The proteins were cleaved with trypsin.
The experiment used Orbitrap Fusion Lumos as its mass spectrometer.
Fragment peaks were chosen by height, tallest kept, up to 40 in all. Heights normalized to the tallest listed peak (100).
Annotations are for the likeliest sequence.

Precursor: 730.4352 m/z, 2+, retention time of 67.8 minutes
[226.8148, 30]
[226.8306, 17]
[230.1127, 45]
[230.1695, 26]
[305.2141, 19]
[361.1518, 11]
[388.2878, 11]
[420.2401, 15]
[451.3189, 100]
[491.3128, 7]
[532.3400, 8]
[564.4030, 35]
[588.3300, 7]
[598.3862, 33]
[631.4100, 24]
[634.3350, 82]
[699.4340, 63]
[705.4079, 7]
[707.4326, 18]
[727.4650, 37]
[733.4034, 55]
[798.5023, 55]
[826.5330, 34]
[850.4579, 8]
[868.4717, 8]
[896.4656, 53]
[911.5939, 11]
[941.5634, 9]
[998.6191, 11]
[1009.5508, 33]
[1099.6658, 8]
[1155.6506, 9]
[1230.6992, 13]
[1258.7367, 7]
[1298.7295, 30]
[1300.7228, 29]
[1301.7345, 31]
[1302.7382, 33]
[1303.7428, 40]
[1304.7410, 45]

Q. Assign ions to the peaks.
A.
tag ion: 305.2141
b(1): 420.2401
y(1): 451.3189
a(2): 491.3128
y(2): 564.4030
b(3): 634.3350
a(4): 705.4079
y(3): 727.4650
b(4): 733.4034
y(4): 826.5330
a(5): 868.4717
b(5): 896.4656
y(5): 941.5634
b(6): 1009.5508

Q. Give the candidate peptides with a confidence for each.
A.
- (tmtpro)-S(fo)VDVYLK(tmtpro) | strong, 90%

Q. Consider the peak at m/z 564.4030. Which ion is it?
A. The peak at m/z 564.4030 comes from y(2), that is, the last 2 residues (LK), charge 1+.